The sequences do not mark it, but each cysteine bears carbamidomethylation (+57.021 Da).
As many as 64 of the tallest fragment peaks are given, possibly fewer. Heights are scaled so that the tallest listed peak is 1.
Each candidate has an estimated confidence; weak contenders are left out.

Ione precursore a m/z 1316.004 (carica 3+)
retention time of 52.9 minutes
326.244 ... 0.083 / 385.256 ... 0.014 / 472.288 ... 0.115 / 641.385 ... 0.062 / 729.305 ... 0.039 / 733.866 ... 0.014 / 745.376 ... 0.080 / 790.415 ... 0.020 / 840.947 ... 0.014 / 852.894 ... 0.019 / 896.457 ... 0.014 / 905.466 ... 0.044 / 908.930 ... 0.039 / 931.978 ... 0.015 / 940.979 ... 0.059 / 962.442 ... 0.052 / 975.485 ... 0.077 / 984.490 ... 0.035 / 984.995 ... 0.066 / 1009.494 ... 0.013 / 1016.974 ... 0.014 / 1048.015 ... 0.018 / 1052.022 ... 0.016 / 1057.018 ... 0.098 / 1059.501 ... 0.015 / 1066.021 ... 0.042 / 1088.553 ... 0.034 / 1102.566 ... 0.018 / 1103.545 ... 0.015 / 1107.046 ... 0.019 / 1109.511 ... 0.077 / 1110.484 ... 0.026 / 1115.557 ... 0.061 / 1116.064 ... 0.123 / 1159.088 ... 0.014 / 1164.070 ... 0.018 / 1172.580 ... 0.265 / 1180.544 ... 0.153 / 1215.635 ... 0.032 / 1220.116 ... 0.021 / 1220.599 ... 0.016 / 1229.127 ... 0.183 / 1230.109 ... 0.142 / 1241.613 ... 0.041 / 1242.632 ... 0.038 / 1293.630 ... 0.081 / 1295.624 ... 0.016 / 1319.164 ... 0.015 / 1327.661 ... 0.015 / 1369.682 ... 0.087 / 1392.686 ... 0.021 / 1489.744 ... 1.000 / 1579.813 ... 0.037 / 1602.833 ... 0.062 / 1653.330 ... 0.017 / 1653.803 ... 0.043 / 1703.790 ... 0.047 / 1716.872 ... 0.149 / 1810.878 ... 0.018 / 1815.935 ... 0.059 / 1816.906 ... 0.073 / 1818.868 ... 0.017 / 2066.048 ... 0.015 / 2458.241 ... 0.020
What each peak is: 385.256: y3 +PLR | 472.288: y4 +S | 962.442: y8 | 1109.511: y9 +F | 1180.544: y10 +A | 1293.630: y11 +I | 1392.686: y12 +V | 1489.744: y13 +P | 745.376: y13++ | 1602.833: y14 +I | 1716.872: y15 +N | 1815.935: y16 +V | 2066.048: y18 +SY | 1653.330: y29++ | 1810.878: y32++ +VTD | 326.244: b3 +LLV | 641.385: b6 +VTD | 1241.613: b11 | 1369.682: b12 +Q | 733.866: b13++ +P | 1579.813: b14 +I | 790.415: b14++ | 840.947: b15++ +T | 905.466: b16++ +E | 940.979: b17++ +A | 984.490: b18++ +S | 1066.021: b19++ +Y | 1115.557: b20++ +V | 1172.580: b21++ +N | 1229.127: b22++ +I | 896.457: b16-H2O++ | 931.978: b17-H2O++ | 975.485: b18-H2O++ | 1057.018: b19-H2O++ | 1107.046: b20-NH3++ | 1164.070: b21-NH3++ | 1220.116: b22-H2O++ | 1220.599: b22-NH3++ | 729.305: int(PHNDHQ) | 984.995: b18++ iso1 | 1116.064: b20++ iso1
Top candidate: LLVVTDPHNDHQPITEASYVNIPVIAFCNTDSPLR, high
Mods: only the fixed ones
Formula: C175H273N47O55S
Share of listed intensity explained: 83%
Bond coverage: 21 of 34
Protein: Small ribosomal subunit protein uS2 (NEZAVI_LOCUS2155, A0A9P0H343)
Species: Nezara viridula

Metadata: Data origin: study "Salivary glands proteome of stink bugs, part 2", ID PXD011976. The sample analysed here came from Nezara viridula. Experimental condition: material: salivary glands; sex and stage: mature female; extract: soluble protein extract, trypsin digest. Proteins were subjected to digestion with trypsin. The data come from Q Exactive Plus.